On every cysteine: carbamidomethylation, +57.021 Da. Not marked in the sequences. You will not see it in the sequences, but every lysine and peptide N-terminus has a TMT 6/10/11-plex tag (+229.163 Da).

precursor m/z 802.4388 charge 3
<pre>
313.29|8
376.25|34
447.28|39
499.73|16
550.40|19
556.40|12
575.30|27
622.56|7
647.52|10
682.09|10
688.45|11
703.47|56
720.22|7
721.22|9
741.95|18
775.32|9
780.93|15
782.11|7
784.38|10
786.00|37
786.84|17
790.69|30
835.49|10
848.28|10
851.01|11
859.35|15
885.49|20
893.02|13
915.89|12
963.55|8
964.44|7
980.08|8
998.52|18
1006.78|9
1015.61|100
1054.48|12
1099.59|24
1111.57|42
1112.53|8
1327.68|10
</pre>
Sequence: AQEVEVLLSENEM[Oxidation]LQAK, probability 0.99
Modifications: oxidation on M13
Elemental formula: C98[13C]8H179N23[15N]2O35S
Calculated monoisotopic mass: 2404.2925 Da
Mass error: +0.9 ppm
Bonds covered: 10 of 16
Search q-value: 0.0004
Protein: GRIP1-associated protein 1 (GRIPAP1, Q4V328)
Residues: 65-81
Order taken from the database: A1-V6, S9-E10
Ion assignments: b16²⁺ = 1015.61; b8 = 1111.57; y2 = 447.28; b12²⁺ = 786.00; y1 = 376.25; y3 = 575.30; b6 = 885.49; b7 = 998.52; b7²⁺ = 499.73; b13²⁺ = 859.35; b8²⁺ = 556.40; y4 = 688.45; y5 = 835.49; b10 = 1327.68; b11²⁺ = 721.22; b16-H2O²⁺ = 1006.78; b15²⁺ or y15-H2O²⁺ = 980.08; b8 M+1 = 1112.53

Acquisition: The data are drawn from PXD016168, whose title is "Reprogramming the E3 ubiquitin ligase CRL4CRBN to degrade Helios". The sample was taken from Homo sapiens. The digestion used trypsin. Mass spectrometer Orbitrap Fusion Lumos, fragmentation CID. Fragment masses are of low resolution, good to about 0.5 m/z.